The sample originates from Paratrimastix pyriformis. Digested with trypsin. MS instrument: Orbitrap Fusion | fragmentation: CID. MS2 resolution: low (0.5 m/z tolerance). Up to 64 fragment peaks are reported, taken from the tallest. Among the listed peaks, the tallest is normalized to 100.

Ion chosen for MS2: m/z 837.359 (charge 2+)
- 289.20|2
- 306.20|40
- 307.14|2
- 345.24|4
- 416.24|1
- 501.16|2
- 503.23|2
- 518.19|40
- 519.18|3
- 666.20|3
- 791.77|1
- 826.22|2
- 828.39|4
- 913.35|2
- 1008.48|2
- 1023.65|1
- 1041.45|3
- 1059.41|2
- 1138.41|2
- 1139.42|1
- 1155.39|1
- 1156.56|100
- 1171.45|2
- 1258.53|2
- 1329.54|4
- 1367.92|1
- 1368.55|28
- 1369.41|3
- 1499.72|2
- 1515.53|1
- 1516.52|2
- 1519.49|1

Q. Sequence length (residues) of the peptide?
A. Residues: 12.

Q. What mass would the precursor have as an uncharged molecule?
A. A neutral mass of 1672.703 Da follows from (m/z − 1.00728) × 2.

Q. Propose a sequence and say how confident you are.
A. {"[+229.1629]-DASYC[+57.0215]SQDPDMR": "secure"}

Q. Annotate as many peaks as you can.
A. 289.20 [y2-NH3]; 306.20 [y2]; 345.24 [b1]; 416.24 [b2]; 501.16 [y4-NH3]; 503.23 [b3]; 518.19 [y4]; 519.18 [y4 iso1]; 666.20 [b4]; 826.22 [b5]; 828.39 [parent-H2O^2]; 913.35 [b6]; 1041.45 [b7]; 1156.56 [b8]; 1329.54 [y11]; 1368.55 [b10]; 1369.41 [b10 iso1]

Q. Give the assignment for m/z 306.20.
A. m/z 306.20 is assigned as y2, that is, the last 2 residues (MR), charge 1+.

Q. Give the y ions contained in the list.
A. y2, y4 and y11.

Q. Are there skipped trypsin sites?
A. No, none.